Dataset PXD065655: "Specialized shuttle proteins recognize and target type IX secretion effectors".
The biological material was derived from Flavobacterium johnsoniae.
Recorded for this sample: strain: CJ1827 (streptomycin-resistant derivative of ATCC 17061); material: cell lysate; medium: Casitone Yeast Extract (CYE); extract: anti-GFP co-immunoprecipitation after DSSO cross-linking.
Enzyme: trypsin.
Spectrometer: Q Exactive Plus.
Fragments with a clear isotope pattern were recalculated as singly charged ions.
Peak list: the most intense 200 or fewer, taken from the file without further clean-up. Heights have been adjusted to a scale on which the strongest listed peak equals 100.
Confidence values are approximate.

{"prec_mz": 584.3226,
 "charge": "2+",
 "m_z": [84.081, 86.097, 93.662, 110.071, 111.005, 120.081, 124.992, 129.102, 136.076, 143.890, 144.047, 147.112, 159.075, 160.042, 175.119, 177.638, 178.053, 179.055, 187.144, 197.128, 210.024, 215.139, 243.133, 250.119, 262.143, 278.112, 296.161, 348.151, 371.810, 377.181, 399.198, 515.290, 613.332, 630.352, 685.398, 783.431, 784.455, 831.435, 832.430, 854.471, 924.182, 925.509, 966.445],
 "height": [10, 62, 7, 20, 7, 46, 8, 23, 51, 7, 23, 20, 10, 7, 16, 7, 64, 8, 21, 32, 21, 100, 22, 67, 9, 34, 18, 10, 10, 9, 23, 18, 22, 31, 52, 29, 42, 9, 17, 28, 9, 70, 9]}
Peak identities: 147.112 [y1 +K]; 262.143 [y2 +D]; 399.198 [y3 +H]; 613.332 [y5 +TL]; 783.431 [y7 +GL]; 854.471 [y8 +A]; 925.509 [y9 +A]; 243.133 [b2 +EI]; 129.102 [y1-H2O]; 296.161 [b3-H2O]; 215.139 [a2]; 84.081 [imm. K-NH3]; 86.097 [imm. L/I]; 110.071 [imm. H]
Peptide call: EIAAGLTLHDK
Estimated confidence: secure
Modified residues: none | Formula: C51H86N14O17 | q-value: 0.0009 | Protein: DUF4861 domain-containing protein (Fjoh_4187, A5FC67) | Protein positions: 276-286 | Species: Flavobacterium johnsoniae | Neutral mass: 1166.631 Da | Order taken from the database: E1-I2, G5-L6, T7-L8